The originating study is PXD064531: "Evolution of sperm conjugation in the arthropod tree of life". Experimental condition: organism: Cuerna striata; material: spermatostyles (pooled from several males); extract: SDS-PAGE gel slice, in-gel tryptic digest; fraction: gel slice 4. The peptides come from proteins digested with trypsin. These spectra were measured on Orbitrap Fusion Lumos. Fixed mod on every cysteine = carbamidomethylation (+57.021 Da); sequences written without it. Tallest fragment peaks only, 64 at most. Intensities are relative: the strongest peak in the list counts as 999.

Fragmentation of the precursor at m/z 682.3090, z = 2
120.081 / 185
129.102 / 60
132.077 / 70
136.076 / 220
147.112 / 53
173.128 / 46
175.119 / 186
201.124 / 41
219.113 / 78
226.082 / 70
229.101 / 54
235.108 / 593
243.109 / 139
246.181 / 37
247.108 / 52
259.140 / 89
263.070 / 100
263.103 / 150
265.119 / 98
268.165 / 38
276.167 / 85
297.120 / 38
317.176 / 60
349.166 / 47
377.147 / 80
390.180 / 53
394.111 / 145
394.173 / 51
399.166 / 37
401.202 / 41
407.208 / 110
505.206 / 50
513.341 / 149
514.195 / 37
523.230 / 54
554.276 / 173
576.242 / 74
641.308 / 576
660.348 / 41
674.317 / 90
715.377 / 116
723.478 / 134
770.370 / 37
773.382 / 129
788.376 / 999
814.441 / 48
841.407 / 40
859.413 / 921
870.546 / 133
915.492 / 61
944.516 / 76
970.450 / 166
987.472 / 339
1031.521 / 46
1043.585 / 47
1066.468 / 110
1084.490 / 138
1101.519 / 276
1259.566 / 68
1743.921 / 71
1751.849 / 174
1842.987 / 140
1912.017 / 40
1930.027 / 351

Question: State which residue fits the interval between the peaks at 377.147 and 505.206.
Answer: Measured gap 128.059 versus residue mass 128.059: a match to glutamine (Q).

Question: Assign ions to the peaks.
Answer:
788.376  y6
859.413  y7
235.108  a2
641.308  y5
987.472  y8
1101.519  y9
175.119  y1
120.081  Imm-F
554.276  y4
970.450  y8-17
263.103  b2
243.109  NQ internal
1084.490  y9-17
407.208  y3
259.140  y2-17
276.167  y2
377.147  b3
219.113  AF internal
576.242  b5
390.180  y3-17
505.206  b4
841.407  y7-18
770.370  y6-18

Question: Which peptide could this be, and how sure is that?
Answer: DFNQAFSFMTR
Reliability: 0.99
Could also be: nothing close

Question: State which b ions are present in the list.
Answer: b2, b3, b4 and b5.

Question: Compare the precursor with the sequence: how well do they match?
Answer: The calculated m/z is 682.3086, so the error is +0.6 ppm.

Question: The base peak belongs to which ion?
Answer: m/z 788.376 is due to y6, that is, the last 6 residues (FSFMTR), charge 1+.